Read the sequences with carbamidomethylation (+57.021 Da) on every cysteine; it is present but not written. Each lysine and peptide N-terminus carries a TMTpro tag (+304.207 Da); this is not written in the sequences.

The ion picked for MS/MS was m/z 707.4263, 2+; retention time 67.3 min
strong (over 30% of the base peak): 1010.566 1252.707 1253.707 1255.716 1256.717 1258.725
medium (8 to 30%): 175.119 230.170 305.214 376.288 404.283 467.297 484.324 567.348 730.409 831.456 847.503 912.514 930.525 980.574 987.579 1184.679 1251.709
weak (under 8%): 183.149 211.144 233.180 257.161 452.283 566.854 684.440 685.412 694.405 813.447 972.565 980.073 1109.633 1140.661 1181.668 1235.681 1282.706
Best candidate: VYYTVPLVR (high)
Mods: only the fixed ones; Molecular formula: C62[13C]7H109N13[15N]2O16; Matched intensity: 38%; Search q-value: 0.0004; Protein: Protein NipSnap homolog 1 (Nipsnap1, O55125); Position in protein: 260-268; Protein's organism: Mus musculus; Observed mass: 1412.838 Da
Peak identities:
175.119,y1
484.324,y4
684.440,y6
847.503,y7
1010.566,y8
404.283,b1
567.348,b2
730.409,b3
831.456,b4
930.525,b5
1140.661,b7
257.161,y2-NH3
467.297,y4-NH3
813.447,b4-H2O
912.514,b5-H2O
376.288,a1
305.214,intact tag

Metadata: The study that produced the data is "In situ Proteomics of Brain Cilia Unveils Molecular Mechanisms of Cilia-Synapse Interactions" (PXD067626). Material from Mus musculus was analysed. Recorded for this sample: extract: streptavidin-enriched biotinylated proteins; fraction: fraction 11. Digestion was done with trypsin. Fragmentation by HCD.